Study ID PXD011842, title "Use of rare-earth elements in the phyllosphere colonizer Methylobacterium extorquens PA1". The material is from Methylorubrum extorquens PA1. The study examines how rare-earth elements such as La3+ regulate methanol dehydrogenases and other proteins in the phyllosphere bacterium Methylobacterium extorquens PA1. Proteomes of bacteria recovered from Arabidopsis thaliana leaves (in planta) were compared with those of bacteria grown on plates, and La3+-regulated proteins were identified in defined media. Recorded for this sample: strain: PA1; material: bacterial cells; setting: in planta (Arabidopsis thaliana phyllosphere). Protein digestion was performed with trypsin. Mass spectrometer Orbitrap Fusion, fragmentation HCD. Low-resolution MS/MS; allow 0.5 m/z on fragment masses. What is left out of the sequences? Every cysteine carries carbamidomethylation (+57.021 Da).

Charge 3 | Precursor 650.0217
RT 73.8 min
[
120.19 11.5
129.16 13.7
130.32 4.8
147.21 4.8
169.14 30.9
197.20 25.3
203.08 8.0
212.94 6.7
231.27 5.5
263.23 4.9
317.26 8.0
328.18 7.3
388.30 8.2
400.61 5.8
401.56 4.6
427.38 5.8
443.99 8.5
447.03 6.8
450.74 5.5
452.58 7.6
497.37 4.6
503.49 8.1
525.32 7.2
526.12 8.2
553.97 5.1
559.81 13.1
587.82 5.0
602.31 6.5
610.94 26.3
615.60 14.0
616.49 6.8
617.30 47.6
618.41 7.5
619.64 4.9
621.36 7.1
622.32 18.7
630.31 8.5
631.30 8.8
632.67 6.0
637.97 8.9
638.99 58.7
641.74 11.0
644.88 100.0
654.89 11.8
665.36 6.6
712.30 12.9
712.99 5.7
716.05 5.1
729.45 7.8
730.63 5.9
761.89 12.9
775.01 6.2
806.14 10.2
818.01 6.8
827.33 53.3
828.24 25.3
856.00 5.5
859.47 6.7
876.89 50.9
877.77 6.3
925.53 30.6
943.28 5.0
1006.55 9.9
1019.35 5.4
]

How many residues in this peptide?
It has 18 residues.

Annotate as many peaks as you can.
147.21 y1, 317.26 y3, 388.30 y4, 630.31 y6, 729.45 y7, 503.49 y9 2+, 761.89 y14 2+, 827.33 y15 2+, 876.89 y16 2+, 617.30 y17 3+, 197.20 b2, 427.38 b4, 526.12 b5, 129.16 y1-H2O, 169.14 a2, 120.19 immonium F

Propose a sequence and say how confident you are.
VPVMVDSSKFEVIEAGLK
How sure: near certain
Runners-up: nothing close

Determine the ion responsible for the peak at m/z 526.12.
m/z 526.12 is due to b5, that is, the first 5 residues (VPVMV), charge 1+.

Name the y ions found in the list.
y1, y3, y4, y6, y7, y9, y14, y15, y16 and y17.

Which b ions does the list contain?
b2, b4 and b5.